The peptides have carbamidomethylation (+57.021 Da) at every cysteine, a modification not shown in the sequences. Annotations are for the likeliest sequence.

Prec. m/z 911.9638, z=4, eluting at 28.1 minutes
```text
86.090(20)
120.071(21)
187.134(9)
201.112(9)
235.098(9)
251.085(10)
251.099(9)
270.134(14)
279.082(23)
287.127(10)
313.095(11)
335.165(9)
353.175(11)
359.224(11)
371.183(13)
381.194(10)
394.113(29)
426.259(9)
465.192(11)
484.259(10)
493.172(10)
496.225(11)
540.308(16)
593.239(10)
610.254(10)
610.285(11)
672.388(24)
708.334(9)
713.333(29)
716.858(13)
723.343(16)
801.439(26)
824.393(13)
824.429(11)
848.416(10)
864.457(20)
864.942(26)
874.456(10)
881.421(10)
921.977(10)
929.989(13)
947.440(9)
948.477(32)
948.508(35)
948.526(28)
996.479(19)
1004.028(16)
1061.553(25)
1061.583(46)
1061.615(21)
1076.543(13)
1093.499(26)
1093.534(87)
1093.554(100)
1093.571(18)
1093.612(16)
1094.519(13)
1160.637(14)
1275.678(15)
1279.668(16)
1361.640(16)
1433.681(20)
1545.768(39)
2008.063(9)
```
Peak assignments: [(610.29, "y5+"), (824.43, "y7+"), (1093.55, "y10+"), (1279.67, "y12+"), (540.31, "b5+"), (716.86, "b13++"), (1545.77, "b14+"), (929.99, "b17++"), (353.18, "y6-H2O++"), (1076.54, "y10-NH3+"), (708.33, "b13-NH3++"), (864.46, "b16-H2O++"), (864.94, "b16-NH3++")]
Top candidate: KPSINKFDTDSQAIISLFVSSSSVPATTLNDYAK [60%]

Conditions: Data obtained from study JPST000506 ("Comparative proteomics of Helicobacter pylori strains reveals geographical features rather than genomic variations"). The sample: organism: Helicobacter pylori. The digesting enzyme was trypsin.